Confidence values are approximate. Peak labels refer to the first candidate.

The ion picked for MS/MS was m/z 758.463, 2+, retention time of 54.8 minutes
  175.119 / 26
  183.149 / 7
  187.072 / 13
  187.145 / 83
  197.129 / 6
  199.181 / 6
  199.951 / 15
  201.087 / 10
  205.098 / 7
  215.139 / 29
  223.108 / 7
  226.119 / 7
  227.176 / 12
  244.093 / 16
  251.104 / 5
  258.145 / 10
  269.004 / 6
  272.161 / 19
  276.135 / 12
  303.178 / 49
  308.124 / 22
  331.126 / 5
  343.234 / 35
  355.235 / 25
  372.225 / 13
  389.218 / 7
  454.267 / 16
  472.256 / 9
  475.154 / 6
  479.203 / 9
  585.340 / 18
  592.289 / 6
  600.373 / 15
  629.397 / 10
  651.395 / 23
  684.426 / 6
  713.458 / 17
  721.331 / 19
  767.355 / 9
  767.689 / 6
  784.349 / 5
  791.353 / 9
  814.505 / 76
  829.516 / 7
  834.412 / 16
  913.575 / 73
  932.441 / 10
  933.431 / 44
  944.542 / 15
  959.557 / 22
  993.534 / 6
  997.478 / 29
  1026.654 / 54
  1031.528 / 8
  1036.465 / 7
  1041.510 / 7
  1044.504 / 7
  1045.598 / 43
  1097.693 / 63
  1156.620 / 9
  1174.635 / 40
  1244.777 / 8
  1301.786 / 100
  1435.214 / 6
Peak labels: 187.145 = a2, 197.129 = b2-H2O, 205.098 = int GF, 215.139 = b2, 258.145 = int KE, 272.161 = b3, 276.135 = int GFA, 343.234 = y3, 389.218 = int IGFA, 454.267 = y4-H2O, 472.256 = b5-H2O, 585.340 = b6-H2O, 600.373 = y5, 651.395 = y12++, 713.458 = y6, 814.505 = y7, 913.575 = y8, 1026.654 = y9, 1097.693 = y10, 1301.786 = y12
Peptide candidates:
1) TIGFALVTLKEPVK (confidence 99%)
Molecular formula: C72H122N16O19
Matched intensity: 52%
Bonds covered: 9 of 13
Protein: Ascorbate-specific PTS system EIIA component (ulaC, A0A0B7GT00)
Precursor neutral mass: 1514.911 Da
Order not fixed by the main ion series: T1-I2, K10-E11, P12-K14

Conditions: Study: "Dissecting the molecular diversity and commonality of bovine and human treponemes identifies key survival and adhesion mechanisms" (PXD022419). Experimental condition: organism: Treponema phagedenis; material: cell pellet. Proteins were digested with trypsin. Spectrometer: Q Exactive.